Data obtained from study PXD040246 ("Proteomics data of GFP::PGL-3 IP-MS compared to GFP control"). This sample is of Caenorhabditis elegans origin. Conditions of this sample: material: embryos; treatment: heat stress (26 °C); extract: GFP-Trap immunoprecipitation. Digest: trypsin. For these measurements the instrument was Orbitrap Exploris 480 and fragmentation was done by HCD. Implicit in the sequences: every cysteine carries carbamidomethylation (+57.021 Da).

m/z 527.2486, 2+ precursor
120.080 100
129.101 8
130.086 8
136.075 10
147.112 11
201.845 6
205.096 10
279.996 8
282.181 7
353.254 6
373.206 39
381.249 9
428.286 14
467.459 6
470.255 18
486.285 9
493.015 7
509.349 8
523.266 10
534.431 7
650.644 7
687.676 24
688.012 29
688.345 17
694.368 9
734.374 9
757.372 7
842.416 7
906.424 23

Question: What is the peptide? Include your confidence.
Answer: FGDM(+15.99)TLPEK
Match probability: 0.99
Other contenders: none close

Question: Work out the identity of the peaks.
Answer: y_1 147.112, y_3 373.206, y_4 486.285, y_6 734.374, y_8 906.424, b_2 205.096, y_1-H2O 129.101, y_1-NH3 130.086, y_8-CH4SO 842.416, immonium F 120.080